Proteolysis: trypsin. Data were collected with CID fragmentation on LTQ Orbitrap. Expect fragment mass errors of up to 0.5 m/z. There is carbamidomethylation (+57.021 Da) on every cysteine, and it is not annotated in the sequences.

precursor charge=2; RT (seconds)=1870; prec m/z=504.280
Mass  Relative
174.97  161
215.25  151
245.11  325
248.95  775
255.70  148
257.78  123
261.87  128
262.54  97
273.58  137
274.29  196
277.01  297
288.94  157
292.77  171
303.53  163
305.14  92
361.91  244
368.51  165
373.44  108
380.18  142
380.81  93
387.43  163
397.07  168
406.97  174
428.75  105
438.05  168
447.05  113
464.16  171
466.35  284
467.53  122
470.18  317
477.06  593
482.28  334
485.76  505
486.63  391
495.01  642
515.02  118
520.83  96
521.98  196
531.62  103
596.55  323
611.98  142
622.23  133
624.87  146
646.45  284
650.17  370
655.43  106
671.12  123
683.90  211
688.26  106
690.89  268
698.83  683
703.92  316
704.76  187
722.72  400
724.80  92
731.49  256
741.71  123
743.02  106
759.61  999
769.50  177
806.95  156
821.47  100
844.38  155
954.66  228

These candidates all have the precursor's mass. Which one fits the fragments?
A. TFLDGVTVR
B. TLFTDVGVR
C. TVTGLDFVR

A: TFLDGVTVR.

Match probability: 90%
Peak identities: {"174.97": "y1", "248.95": "b2", "274.29": "y2", "380.18": "y7++", "477.06": "b4", "495.01": "precursor-H2O++", "646.45": "y6", "759.61": "y7"}